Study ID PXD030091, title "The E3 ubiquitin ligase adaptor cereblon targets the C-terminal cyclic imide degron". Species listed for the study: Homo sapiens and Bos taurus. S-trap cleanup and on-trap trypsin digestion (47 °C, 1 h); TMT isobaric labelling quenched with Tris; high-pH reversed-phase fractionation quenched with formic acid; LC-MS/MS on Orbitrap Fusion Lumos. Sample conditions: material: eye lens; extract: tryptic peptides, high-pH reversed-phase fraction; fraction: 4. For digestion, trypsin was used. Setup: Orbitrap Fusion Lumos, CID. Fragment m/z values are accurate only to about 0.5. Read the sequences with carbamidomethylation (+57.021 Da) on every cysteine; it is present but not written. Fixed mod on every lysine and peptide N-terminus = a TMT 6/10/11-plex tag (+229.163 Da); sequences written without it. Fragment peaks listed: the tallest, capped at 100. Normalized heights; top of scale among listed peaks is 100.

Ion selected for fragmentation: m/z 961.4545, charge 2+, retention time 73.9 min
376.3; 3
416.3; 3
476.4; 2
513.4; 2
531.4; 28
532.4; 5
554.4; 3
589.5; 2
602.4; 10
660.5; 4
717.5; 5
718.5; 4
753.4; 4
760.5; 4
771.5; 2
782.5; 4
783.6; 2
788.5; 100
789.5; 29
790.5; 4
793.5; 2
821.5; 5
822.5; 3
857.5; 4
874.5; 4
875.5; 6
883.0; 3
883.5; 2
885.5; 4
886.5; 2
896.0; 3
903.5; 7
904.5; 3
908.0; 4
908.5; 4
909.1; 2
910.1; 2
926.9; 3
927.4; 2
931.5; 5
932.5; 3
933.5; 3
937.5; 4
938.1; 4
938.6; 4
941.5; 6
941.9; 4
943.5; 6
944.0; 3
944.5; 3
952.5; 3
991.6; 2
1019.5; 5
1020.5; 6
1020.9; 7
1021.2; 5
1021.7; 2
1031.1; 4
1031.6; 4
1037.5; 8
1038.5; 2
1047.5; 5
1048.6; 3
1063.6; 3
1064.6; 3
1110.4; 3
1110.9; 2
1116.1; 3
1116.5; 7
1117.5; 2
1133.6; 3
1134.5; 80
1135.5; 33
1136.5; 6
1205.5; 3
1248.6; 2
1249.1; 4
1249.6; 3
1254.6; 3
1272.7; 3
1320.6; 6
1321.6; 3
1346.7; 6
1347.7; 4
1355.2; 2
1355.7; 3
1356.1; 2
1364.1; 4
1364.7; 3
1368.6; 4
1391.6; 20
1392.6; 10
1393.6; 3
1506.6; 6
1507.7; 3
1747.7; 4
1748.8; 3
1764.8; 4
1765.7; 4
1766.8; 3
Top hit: WDAWSGSN[Deamidated]AYHIER
How sure: less likely
Precursor neutral mass: 1920.894 Da
Fragment annotation:
ion	m/z
y(4)	554.4
y(5)	717.5
y(6)	788.5
y(7)	903.5
y(9)	1047.5
y(10)	1134.5
y(11)	1320.6
y(12)	1391.6
y(13)	1506.6
b(1)	416.3
b(2)	531.4
b(3)	602.4
b(5)	875.5
b(6)	932.5
b(7)	1019.5
b(9)	1205.5
b(10)	1368.6
y(7)-H2O	885.5
b(2)-H2O	513.4
b(5)-H2O	857.5
a(4)	760.5
a(7)	991.6
b(2) M+1	532.4
y(6) M+1	789.5
y(9) M+1	1048.6
y(10) M+1	1135.5
y(11) M+1	1321.6
y(12) M+1	1392.6
y(13) M+1	1507.7